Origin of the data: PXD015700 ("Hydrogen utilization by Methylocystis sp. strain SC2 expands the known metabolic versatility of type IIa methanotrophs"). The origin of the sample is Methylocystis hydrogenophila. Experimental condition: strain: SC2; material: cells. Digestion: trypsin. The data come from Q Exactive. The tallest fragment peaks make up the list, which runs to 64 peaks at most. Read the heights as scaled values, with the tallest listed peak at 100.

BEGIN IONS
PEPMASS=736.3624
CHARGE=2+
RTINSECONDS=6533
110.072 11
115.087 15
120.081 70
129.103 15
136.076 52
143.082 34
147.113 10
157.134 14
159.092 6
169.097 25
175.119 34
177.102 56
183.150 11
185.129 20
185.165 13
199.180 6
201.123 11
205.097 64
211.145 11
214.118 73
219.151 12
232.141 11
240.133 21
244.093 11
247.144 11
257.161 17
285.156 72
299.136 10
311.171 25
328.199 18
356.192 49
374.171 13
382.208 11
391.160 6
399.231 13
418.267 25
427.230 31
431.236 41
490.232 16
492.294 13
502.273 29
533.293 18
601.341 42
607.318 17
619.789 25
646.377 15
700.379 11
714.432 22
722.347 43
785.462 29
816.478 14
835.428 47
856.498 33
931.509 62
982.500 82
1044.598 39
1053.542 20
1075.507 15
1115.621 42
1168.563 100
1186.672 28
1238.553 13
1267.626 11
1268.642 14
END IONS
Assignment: GFVDAFLDDFIGR
Probability: 99%
Could also be: none close
Formula: C69H98N16O20
Calculated mass: 1470.7143 Da
Mass error: -2.8 ppm
Share of listed intensity explained: 35%
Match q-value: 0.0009
Measured neutral mass: 1470.710 Da
Stretches of unproven order: G1-F2, F10-I11
Explained peaks: y1 175.119, y2 232.141, y4 492.294, y5 607.318, y6 722.347, y7 835.428, y8 982.500, y9 1053.542, y10 1168.563, y11 1267.626, b2 205.097, b5 490.232, y3-17 328.199, a2 177.102, immonium F 120.081